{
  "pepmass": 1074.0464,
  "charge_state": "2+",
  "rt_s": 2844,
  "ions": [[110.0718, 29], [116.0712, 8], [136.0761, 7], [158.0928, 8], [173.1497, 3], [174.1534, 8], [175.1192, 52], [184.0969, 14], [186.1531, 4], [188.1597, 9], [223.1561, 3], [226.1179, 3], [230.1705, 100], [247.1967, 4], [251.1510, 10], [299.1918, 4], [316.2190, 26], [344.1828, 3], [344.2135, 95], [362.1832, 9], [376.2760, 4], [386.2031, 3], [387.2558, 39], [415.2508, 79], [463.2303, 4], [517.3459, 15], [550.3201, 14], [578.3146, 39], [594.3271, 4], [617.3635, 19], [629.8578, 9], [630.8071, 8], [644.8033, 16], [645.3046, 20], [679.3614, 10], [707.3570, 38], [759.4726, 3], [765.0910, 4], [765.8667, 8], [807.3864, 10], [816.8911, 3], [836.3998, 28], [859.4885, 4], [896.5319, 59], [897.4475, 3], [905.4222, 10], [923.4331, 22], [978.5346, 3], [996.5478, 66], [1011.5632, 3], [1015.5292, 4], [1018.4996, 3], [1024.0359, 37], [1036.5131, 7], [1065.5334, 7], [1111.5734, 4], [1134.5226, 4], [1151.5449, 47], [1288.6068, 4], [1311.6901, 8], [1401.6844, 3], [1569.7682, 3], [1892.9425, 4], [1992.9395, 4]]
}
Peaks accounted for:
- immonium H, 110.0718
- immonium Y, 136.0761
- y1-NH3, 158.0928
- y1, 175.1192
- int HL-CO, 223.1561
- tag ion, 230.1705
- int HL, 251.1510
- a1, 316.2190
- int LET, 344.1828
- b1, 344.2135
- y2-NH3, 386.2031
- a2, 387.2558
- b2, 415.2508
- a3, 550.3201
- b3, 578.3146
- y4, 617.3635
- b9++, 644.8033
- b9++ 13C, 645.3046
- a4, 679.3614
- b4, 707.3570
- b11++, 765.8667
- b12-H2O++, 807.3864
- b5, 836.3998
- y6, 859.4885
- b6-H2O, 905.4222
- b6, 923.4331
- y7-H2O, 978.5346
- y7, 996.5478
- b7-H2O, 1018.4996
- b7, 1036.5131
- parent-NH3++, 1065.5334
- y8, 1111.5734
- b8-NH3, 1134.5226
- b8, 1151.5449
- b9, 1288.6068
- y10, 1311.6901
- b10, 1401.6844
- y12, 1569.7682
Sequences that fit:
#1 (+229.16)-NAYEESLDHLETLK(+100.02)R: 0.90
Mods: a TMT 6/10/11-plex tag on the N-terminus and succinylation on K14; Formula: C90[13C]4H148N23[15N]O33; Calculated monoisotopic mass: 2146.0745 Da; Error: +1.7 ppm; From protein: Myosin-1 (Myh1, Q5SX40); Neutral mass: 2146.078 Da

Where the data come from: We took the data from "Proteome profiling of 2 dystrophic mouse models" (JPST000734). The sample under study is from Mus musculus. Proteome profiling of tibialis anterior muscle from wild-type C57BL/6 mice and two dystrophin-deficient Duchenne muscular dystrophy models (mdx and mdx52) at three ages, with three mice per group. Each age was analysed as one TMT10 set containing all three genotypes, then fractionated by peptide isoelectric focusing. The sample: strain: C57BL/6 background; material: tibialis anterior muscle; health: mixed: healthy and Duchenne muscular dystrophy models; time: 16 weeks of age; multiplexed genotypes: wild type, mdx, mdx52 (3 mice each); fraction: IEF fraction 30. Enzyme: trypsin. The measurements used Q Exactive as the mass spectrometer and HCD for fragmentation.